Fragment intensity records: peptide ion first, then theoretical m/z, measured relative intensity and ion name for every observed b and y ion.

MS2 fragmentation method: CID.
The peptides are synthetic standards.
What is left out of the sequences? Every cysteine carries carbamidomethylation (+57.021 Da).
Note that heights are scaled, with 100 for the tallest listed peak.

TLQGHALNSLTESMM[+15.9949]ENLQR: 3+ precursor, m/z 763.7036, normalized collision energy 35
```text
1) 303.178 32 [y_2+]
2) 330.177 9 [y_5++]
3) 343.198 18 [b_3+]
4) 400.219 5 [b_4+]
5) 403.695 14 [y_6++]
6) 416.262 32 [y_3+]
7) 461.741 5 [b_9++]
8) 469.215 9 [y_7++]
9) 512.731 27 [y_8++]
10) 518.283 18 [b_10++]
11) 530.305 27 [y_4+]
12) 568.807 23 [b_11++]
13) 577.252 14 [y_9++]
14) 627.776 32 [y_10++]
15) 633.328 27 [b_12++]
16) 659.347 50 [y_5+]
17) 676.844 41 [b_13++]
18) 684.318 36 [y_11++]
19) 721.399 50 [b_7+]
20) 727.834 55 [y_12++]
21) 742.364 100 [b_14++]
22) 806.383 68 [y_6+]
23) 815.882 23 [b_15++]
24) 835.442 18 [b_8+]
25) 876.916 9 [y_15++]
26) 880.403 36 [b_16++]
27) 922.474 5 [b_9+]
28) 937.423 68 [y_7+]
29) 945.446 9 [y_16++]
30) 993.967 95 [b_18++]
31) 1024.455 41 [y_8+]
32) 1035.558 41 [b_10+]
33) 1057.996 45 [b_19++]
34) 1136.606 23 [b_11+]
35) 1153.498 27 [y_9+]
36) 1254.545 14 [y_10+]
37) 1265.648 32 [b_12+]
38) 1352.680 9 [b_13+]
```

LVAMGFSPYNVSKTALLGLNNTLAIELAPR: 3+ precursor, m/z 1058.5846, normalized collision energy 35
```text
1) 343.209 21 [y_3+]
2) 385.232 2 [y_7++]
3) 415.237 4 [b_4+]
4) 456.293 18 [y_4+]
5) 472.259 10 [b_5+]
6) 492.298 4 [y_9++]
7) 549.319 2 [y_10++]
8) 585.336 79 [y_5+]
9) 606.341 3 [y_11++]
10) 619.327 11 [b_6+]
11) 662.883 11 [y_12++]
12) 691.394 7 [y_13++]
13) 697.860 10 [b_13++]
14) 698.420 38 [y_6+]
15) 706.359 14 [b_7+]
16) 748.384 16 [b_14++]
17) 769.457 52 [y_7+]
18) 783.903 11 [b_15++]
19) 803.412 11 [b_8+]
20) 804.478 19 [y_15++]
21) 839.996 10 [y_16++]
22) 840.445 27 [b_16++]
23) 882.541 45 [y_8+]
24) 896.987 32 [b_17++]
25) 925.498 57 [b_18++]
26) 954.568 9 [y_18++]
27) 966.475 20 [b_9+]
28) 982.040 47 [b_19++]
29) 983.588 99 [y_9+]
30) 998.083 24 [y_19++]
31) 1039.061 49 [b_20++]
32) 1047.618 33 [y_20++]
33) 1080.518 23 [b_10+]
34) 1096.083 26 [b_21++]
35) 1097.631 100 [y_10+]
36) 1104.639 10 [y_21++]
37) 1146.606 40 [b_22++]
38) 1179.587 31 [b_11+]
39) 1186.171 18 [y_22++]
40) 1203.149 14 [b_23++]
41) 1211.674 70 [y_11+]
42) 1234.697 35 [y_23++]
43) 1238.667 46 [b_24++]
44) 1266.619 19 [b_12+]
45) 1278.213 79 [y_24++]
46) 1295.209 37 [b_25++]
47) 1324.758 23 [y_12+]
48) 1351.747 37 [y_25++]
49) 1359.730 38 [b_26++]
50) 1380.258 20 [y_26++]
51) 1381.780 81 [y_13+]
52) 1394.714 13 [b_13+]
53) 1416.272 27 [b_27++]
54) 1445.778 16 [y_27++]
55) 1451.791 75 [b_28++]
56) 1481.297 4 [y_28++]
57) 1494.864 13 [y_14+]
58) 1495.761 15 [b_14+]
59) 1500.317 11 [b_29++]
60) 1530.831 8 [y_29++]
61) 1566.798 9 [b_15+]
62) 1607.948 4 [y_15+]
63) 1678.985 1 [y_16+]
64) 1679.883 14 [b_16+]
65) 1792.967 10 [b_17+]
66) 1849.988 5 [b_18+]
67) 1963.072 2 [b_19+]
```

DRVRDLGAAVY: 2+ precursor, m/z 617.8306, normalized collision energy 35
```text
1) 272.135 2 [b_2+]
2) 281.150 2 [y_2+]
3) 321.670 12 [b_5++]
4) 371.204 1 [b_3+]
5) 406.722 3 [b_7++]
6) 442.241 6 [b_8++]
7) 477.759 26 [b_9++]
8) 527.305 43 [b_4+]
9) 560.317 100 [y_10++]
10) 593.329 9 [y_6+]
11) 642.332 13 [b_5+]
12) 954.512 2 [b_9+]
13) 963.526 4 [y_9+]
```

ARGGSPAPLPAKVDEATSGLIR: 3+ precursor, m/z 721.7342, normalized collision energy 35
```text
1) 228.146 1 [b_2+]
2) 288.203 1 [y_2+]
3) 299.159 2 [b_7++]
4) 342.188 1 [b_4+]
5) 347.685 12 [b_8++]
6) 359.216 2 [y_7++]
7) 401.287 2 [y_3+]
8) 404.227 3 [b_9++]
9) 429.220 3 [b_5+]
10) 452.754 6 [b_10++]
11) 458.309 8 [y_4+]
12) 481.251 1 [y_9++]
13) 488.272 3 [b_11++]
14) 526.273 2 [b_6+]
15) 530.785 1 [y_10++]
16) 545.341 10 [y_5+]
17) 552.320 6 [b_12++]
18) 594.833 18 [y_11++]
19) 597.310 38 [b_7+]
20) 601.854 40 [b_13++]
21) 630.351 7 [y_12++]
22) 646.388 22 [y_6+]
23) 659.367 35 [b_14++]
24) 678.878 43 [y_13++]
25) 694.363 6 [b_8+]
26) 717.425 5 [y_7+]
27) 735.420 1 [y_14++]
28) 759.407 5 [b_16++]
29) 783.946 12 [y_15++]
30) 807.447 100 [b_9+]
31) 809.931 11 [b_17++]
32) 819.465 3 [y_16++]
33) 846.468 27 [y_8+]
34) 853.447 10 [b_18++]
35) 867.991 5 [y_17++]
36) 881.958 5 [b_19++]
37) 904.500 2 [b_10+]
38) 911.507 2 [y_18++]
39) 938.500 5 [b_20++]
40) 940.018 3 [y_19++]
41) 961.495 70 [y_9+]
42) 968.529 16 [y_20++]
43) 975.537 25 [b_11+]
44) 995.042 4 [b_21++]
45) 1060.563 50 [y_10+]
46) 1103.632 6 [b_12+]
47) 1188.658 6 [y_11+]
48) 1259.695 3 [y_12+]
49) 1356.748 12 [y_13+]
```

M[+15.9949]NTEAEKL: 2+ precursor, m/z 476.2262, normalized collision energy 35
```text
1) 260.197 100 [y_2+]
2) 262.086 80 [b_2+]
3) 345.687 5 [y_6++]
4) 363.133 30 [b_3+]
5) 389.239 34 [y_3+]
6) 402.709 15 [y_7++]
7) 410.679 53 [b_7++]
8) 460.277 93 [y_4+]
9) 492.176 20 [b_4+]
10) 563.213 22 [b_5+]
11) 589.319 46 [y_5+]
12) 690.367 73 [y_6+]
13) 692.256 99 [b_6+]
14) 804.410 14 [y_7+]
15) 820.351 38 [b_7+]
```

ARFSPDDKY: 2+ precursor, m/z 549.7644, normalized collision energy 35
```text
1) 182.081 6 [y_1+]
2) 228.146 5 [b_2+]
3) 310.176 16 [y_2+]
4) 337.666 1 [b_6++]
5) 375.214 4 [b_3+]
6) 395.180 1 [b_7++]
7) 425.203 47 [y_3+]
8) 436.195 2 [y_7++]
9) 459.227 8 [b_8++]
10) 462.246 46 [b_4+]
11) 514.246 2 [y_8++]
12) 540.230 50 [y_4+]
13) 637.283 6 [y_5+]
14) 674.326 100 [b_6+]
15) 724.315 2 [y_6+]
16) 789.353 85 [b_7+]
17) 871.383 3 [y_7+]
18) 917.448 20 [b_8+]
```